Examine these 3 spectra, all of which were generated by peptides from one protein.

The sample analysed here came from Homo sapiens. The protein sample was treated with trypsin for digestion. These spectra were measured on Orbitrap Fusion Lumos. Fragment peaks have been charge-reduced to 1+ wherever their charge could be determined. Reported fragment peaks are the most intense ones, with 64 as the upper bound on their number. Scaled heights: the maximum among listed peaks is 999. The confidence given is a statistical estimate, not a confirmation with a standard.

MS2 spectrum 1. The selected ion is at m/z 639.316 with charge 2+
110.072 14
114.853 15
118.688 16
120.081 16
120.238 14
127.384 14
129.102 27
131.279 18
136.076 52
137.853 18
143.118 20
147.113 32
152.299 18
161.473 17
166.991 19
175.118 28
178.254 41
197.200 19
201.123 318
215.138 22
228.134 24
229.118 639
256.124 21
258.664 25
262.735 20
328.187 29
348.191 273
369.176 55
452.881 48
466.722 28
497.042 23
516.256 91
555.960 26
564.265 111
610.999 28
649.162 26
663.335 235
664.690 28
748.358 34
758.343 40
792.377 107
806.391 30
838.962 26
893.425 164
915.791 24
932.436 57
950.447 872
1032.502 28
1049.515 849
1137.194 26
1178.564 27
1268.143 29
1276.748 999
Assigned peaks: 348.191 -> y2 +YR[+10.0083], 564.265 -> y4 +TD, 663.335 -> y5 +V, 792.377 -> y6 +E, 893.425 -> y7 +T, 950.447 -> y8 +G, 1049.515 -> y9 +V, 1178.564 -> y10 +E, 229.118 -> b2 +VE, 328.187 -> b3 +V, 932.436 -> y8-18, 466.722 -> y8-18^2+, 516.256 -> y9-18^2+, 201.123 -> a2, 136.076 -> imm(Y)
Proposed peptide: VEVGTEVTDYR[+10.0083]
Estimated probability: 99%

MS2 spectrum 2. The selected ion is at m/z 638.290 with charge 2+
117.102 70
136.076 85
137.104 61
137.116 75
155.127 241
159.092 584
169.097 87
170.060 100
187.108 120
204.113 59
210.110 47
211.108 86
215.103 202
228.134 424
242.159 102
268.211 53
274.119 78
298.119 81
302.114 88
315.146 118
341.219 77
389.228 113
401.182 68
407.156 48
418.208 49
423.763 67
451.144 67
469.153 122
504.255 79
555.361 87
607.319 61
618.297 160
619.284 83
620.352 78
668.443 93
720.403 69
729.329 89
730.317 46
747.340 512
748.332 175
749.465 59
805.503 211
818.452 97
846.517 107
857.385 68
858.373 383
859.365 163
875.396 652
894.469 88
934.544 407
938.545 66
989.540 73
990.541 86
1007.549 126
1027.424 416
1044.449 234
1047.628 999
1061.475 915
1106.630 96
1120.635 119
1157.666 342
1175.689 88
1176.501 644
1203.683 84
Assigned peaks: 155.127 -> y1 +K[+8.0142], 242.159 -> y2 +S, 389.228 -> y3 +F, 504.255 -> y4 +D, 618.297 -> y5 +N, 747.340 -> y6 +E, 875.396 -> y7 +Q, 1061.475 -> y8 +W, 1176.501 -> y9 +D, 215.103 -> b2 +VD, 401.182 -> b3 +W, 137.116 -> y1-18, 729.329 -> y6-18, 730.317 -> y6-17, 857.385 -> y7-18, 858.373 -> y7-17, 1044.449 -> y8-17, 187.108 -> a2, 274.119 -> int. DW-28, 302.114 -> int. DW, 315.146 -> int. WQ, 159.092 -> imm(W)
Proposed peptide: VDWQENDFSK[+8.0142]
Estimated probability: 99%

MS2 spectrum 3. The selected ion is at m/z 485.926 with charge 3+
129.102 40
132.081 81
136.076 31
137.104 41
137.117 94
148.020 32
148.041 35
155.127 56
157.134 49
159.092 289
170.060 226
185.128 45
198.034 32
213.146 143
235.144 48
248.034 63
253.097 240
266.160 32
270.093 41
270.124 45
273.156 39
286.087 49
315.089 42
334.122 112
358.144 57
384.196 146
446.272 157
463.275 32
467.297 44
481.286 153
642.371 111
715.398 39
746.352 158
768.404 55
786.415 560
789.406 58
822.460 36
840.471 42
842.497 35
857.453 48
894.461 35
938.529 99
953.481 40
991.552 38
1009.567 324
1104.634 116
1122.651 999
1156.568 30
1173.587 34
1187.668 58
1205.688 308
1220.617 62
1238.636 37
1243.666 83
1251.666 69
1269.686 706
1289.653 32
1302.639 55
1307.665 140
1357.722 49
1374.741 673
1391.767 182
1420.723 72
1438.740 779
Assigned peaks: 155.127 -> y1 +K[+8.0142], 481.286 -> y4 +PTQ, 715.398 -> y6 +PH, 938.529 -> y8 +GR[+10.0083], 1009.567 -> y9 +A, 1122.651 -> y10 +L, 1269.686 -> y11 +M[+15.9949], 334.122 -> b2 +WM[+15.9949], 1173.587 -> b10, 137.117 -> y1-18, 266.160 -> y2-17, 463.275 -> y4-18, 991.552 -> y9-18, 1104.634 -> y10-18, 1205.688 -> y11-64, 1251.666 -> y11-18, 270.124 -> b2-64, 1156.568 -> b10-17, 159.092 -> imm(W)
Proposed peptide: WM[+15.9949]LAGR[+10.0083]PHPTQK[+8.0142]
Estimated probability: 99%

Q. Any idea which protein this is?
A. Acetyl-CoA carboxylase 1 (ACACA, Q13085).